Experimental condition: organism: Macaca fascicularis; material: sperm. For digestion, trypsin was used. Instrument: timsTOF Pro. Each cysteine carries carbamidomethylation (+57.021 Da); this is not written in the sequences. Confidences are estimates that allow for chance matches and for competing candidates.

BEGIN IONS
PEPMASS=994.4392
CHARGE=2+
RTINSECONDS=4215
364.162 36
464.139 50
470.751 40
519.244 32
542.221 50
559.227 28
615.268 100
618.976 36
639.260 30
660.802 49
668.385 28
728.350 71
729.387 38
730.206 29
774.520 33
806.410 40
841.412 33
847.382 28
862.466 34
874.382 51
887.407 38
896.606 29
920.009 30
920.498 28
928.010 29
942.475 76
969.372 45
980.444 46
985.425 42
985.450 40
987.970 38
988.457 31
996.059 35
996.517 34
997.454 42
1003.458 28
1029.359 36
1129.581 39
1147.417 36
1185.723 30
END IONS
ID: ESDEGDNLWTLLSSPSTH (0.55)
Neutral mass: 1986.864 Da
Fragment matches:
| m/z | ion |
|---|---|
| 615.268 | y6 |
| 942.475 | y9 |
| 728.350 | y7 |
| 985.450 | p-H2O²⁺ |
| 730.206 | b7-NH3 |